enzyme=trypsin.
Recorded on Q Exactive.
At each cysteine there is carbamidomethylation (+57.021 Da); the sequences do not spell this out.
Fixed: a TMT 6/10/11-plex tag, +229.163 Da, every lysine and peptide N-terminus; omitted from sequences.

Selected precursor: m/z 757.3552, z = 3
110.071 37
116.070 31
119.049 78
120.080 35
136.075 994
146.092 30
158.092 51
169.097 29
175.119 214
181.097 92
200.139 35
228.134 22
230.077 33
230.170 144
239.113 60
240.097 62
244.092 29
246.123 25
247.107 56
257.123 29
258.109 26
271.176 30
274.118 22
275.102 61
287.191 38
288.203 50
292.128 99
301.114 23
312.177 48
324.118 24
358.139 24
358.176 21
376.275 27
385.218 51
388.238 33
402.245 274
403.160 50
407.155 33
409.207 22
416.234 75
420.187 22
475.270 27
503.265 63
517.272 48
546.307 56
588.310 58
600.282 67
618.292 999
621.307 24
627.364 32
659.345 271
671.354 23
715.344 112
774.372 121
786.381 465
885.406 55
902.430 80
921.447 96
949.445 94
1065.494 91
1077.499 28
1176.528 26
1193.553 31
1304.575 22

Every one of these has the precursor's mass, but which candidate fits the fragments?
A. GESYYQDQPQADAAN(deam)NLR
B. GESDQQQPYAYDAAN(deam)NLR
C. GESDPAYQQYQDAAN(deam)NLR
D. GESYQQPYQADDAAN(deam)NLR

GESDPAYQQYQDAAN(deam)NLR, candidate C. Matches (b and y ions) = 10 for A, 11 for B, 18 for C and 10 for D.

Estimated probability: 0.99
Marked peaks: 136.075 Imm-Y | 158.092 y1-NH3 | 169.097 internal-PA | 175.119 y1 | 200.139 internal-NL-CO | 228.134 internal-NL | 230.077 internal-N(deam)N | 230.170 intact tag | 244.092 internal-QD | 257.123 internal-QQ | 258.109 internal-DAA | 271.176 y2-NH3 | 287.191 b1 | 288.203 y2 | 292.128 internal-YQ | 301.114 internal-AN(deam)N | 385.218 y3-NH3 | 388.238 a2 | 402.245 y3 | 407.155 internal-YQD | 416.234 b2 | 420.187 internal-YQQ | 475.270 a3 | 503.265 b3 | 517.272 y4 | 588.310 y5 | 600.282 b4-H2O | 618.292 b4 | 659.345 y6 | 715.344 b5 | 774.372 y7 | 786.381 b6 | 885.406 y8-NH3 | 902.430 y8 | 921.447 a7 | 949.445 b7 | 1065.494 y9 | 1077.499 b8 | 1176.528 y10-NH3 | 1193.553 y10 | 1304.575 y11-NH3